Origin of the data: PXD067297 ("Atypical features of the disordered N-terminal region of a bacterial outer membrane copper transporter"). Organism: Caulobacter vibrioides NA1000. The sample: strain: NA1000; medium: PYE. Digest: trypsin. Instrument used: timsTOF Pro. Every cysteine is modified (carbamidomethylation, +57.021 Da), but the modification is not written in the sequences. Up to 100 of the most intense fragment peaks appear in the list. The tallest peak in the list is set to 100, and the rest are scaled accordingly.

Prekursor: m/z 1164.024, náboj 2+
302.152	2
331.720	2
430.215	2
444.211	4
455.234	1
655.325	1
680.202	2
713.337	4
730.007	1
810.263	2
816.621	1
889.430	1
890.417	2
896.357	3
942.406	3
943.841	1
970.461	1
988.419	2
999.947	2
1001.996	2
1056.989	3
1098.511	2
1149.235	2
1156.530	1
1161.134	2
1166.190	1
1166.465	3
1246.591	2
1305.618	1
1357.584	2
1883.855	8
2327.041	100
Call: SELNPESNVQFGEGGAGTFSDGK (0.60)
Interpreted peaks: b4 444.211; y19^2+ 942.406; b9 970.461; b10 1098.511; y14 1357.584; y19 1883.855; p 2327.041